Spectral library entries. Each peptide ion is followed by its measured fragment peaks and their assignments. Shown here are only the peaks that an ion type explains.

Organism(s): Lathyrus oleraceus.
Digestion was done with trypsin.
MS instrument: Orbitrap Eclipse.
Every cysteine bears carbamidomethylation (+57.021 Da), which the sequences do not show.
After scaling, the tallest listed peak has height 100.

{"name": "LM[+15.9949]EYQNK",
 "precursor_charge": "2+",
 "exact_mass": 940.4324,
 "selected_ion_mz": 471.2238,
 "mz": [84.044, 84.081, 86.096, 101.071, 129.102, 130.086, 136.076, 147.113, 197.129, 243.110, 243.145, 244.130, 249.091, 259.075, 261.127, 261.156, 277.086, 292.130, 326.172, 371.205, 372.189, 382.684, 389.215, 390.171, 403.163, 406.171, 414.683, 421.173, 439.226, 440.150, 489.235, 525.239, 552.279, 553.234, 568.210, 617.294, 663.311, 664.294, 681.321, 764.359, 828.357],
 "ab": [11.6, 20.8, 87.0, 6.9, 49.3, 11.2, 8.0, 15.0, 34.6, 5.2, 4.2, 10.1, 4.0, 4.0, 29.3, 45.1, 11.7, 10.5, 8.0, 15.8, 24.8, 33.5, 17.8, 15.6, 13.6, 7.4, 12.4, 7.1, 56.9, 10.9, 6.3, 3.8, 44.5, 4.5, 4.4, 6.6, 23.6, 6.8, 100.0, 44.4, 49.8],
 "ion": ["imm(E-H2O)", "imm(K-NH3)", "imm(L/I)", "imm(Q)", "y1-H2O", "y1-NH3", "imm(Y)", "y1", "b2-CH4SO", "int QN", "y2-H2O", "y2-NH3", "int M[+15.9949]E-CO", "int M[+15.9949]E-H2O", "b2", "y2", "int M[+15.9949]E", "int YQ", "b3-CH4SO", "y3-H2O", "y3-NH3", "y6-CH4SO++", "y3", "b3", "int EYQ-H2O", "y6-NH3++", "y6++", "int EYQ", "prec-CH4SO++", "int M[+15.9949]EY", "b4-CH4SO", "a4", "y4", "b4", "int M[+15.9949]EYQ", "b5-CH4SO", "y5-H2O", "y5-NH3", "y5", "y6-CH4SO", "y6"]}
Confidence in the match: firm

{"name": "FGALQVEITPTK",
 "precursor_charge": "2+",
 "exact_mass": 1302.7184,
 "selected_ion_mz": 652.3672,
 "mz": [120.081, 129.102, 130.086, 147.113, 157.133, 177.102, 185.128, 199.108, 205.097, 242.150, 248.161, 276.134, 313.187, 327.203, 345.213, 357.177, 361.224, 370.209, 389.219, 428.251, 446.261, 449.256, 470.261, 500.251, 514.803, 517.278, 559.345, 616.342, 670.376, 688.388, 745.391, 787.455, 897.502, 898.487, 915.513, 1028.597, 1099.633, 1156.656],
 "ab": [38.2, 6.8, 4.4, 10.3, 7.9, 14.5, 3.6, 4.3, 62.8, 19.8, 6.6, 85.1, 4.4, 5.8, 81.3, 4.9, 22.8, 3.9, 14.6, 4.6, 42.4, 10.1, 5.1, 4.7, 3.5, 10.0, 18.4, 5.1, 9.0, 58.3, 6.6, 100.0, 14.0, 31.2, 79.4, 33.6, 10.0, 15.9],
 "ion": ["imm(F)", "y1-H2O", "y1-NH3", "y1", "int AL-CO", "a2", "int AL", "int TP", "b2", "int LQ", "y2", "b3", "int ALQ", "y3-H2O", "y3", "int QVE", "a4", "int GALQ", "b4", "y4-H2O", "y4", "y8-H2O++", "int LQVE", "b5-NH3", "y9++", "b5", "y5", "b6", "y6-H2O", "y6", "b7", "y7", "y8-H2O", "y8-NH3", "y8", "y9", "y10", "y11"]}
Confidence in the match: firm

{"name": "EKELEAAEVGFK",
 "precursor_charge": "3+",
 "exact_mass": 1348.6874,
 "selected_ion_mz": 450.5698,
 "mz": [102.055, 115.086, 120.080, 129.102, 130.086, 143.081, 147.113, 157.097, 173.092, 201.087, 240.134, 258.145, 268.129, 286.140, 294.182, 351.203, 357.178, 369.178, 387.190, 482.261, 500.273, 561.305, 579.315, 593.296, 611.305, 629.311, 632.342, 650.353, 682.342, 700.353, 721.390, 753.383],
 "ab": [37.3, 9.3, 45.7, 84.5, 28.6, 7.4, 47.8, 11.6, 15.0, 23.3, 35.0, 12.5, 8.5, 9.5, 37.1, 100.0, 9.0, 38.4, 15.6, 39.8, 12.8, 37.1, 77.8, 11.2, 18.8, 8.1, 7.7, 70.2, 17.2, 11.4, 41.5, 10.0],
 "ion": ["a1", "int AA-CO", "imm(F)", "y1-H2O", "y1-NH3", "int AA", "y1", "int VG", "int EA-CO", "int EA", "b2-H2O", "b2", "int EVG-H2O", "int EVG", "y2", "y3", "int AEVG", "b3-H2O", "b3", "y9++", "b4", "y5-H2O", "y5", "b11-H2O++", "b5-H2O", "b5", "y6-H2O", "y6", "b6-H2O", "b6", "y7", "b7-H2O"]}
Confidence in the match: firm

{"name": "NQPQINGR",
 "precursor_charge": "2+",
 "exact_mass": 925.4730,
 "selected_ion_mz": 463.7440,
 "mz": [144.077, 158.092, 172.072, 175.119, 215.113, 225.098, 226.082, 226.119, 243.109, 323.135, 334.180, 342.693, 451.195, 459.268, 570.300, 587.326, 667.351, 684.377],
 "ab": [3.4, 1.8, 47.2, 6.6, 1.2, 2.0, 2.4, 10.4, 10.7, 1.7, 1.4, 85.9, 1.5, 21.0, 1.8, 77.1, 5.3, 100.0],
 "ion": ["int NG-CO", "y1-NH3", "int NG", "y1", "a2", "b2-H2O", "b2-NH3", "int QP", "b2", "b3-NH3", "y6-NH3++", "y6++", "b4-NH3", "y4", "y5-NH3", "y5", "y6-NH3", "y6"]}
Confidence in the match: firm

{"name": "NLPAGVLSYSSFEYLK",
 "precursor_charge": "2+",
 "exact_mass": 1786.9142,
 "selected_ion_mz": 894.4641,
 "mz": [120.080, 129.102, 136.075, 141.102, 147.113, 169.096, 200.139, 226.118, 228.134, 260.196, 297.192, 325.187, 423.260, 438.272, 552.310, 699.374, 780.900, 786.406, 873.437, 1036.494, 1123.532, 1236.616, 1335.683, 1392.709, 1463.742, 1560.788],
 "ab": [12.9, 14.5, 8.8, 21.0, 8.8, 17.0, 68.0, 37.6, 16.2, 8.8, 47.2, 66.8, 12.7, 21.7, 18.7, 6.5, 71.0, 12.3, 30.9, 29.6, 78.9, 100.0, 13.9, 41.0, 20.6, 39.4],
 "ion": ["imm(F)", "y1-H2O", "imm(Y)", "int PA-CO", "y1", "int PA", "a2", "int PAG", "b2", "y2", "a3", "b3", "y3", "int PAGVL", "b6", "y5", "y14++", "y6", "y7", "y8", "y9", "b12", "y11", "y12", "y13", "y14"]}
Confidence in the match: firm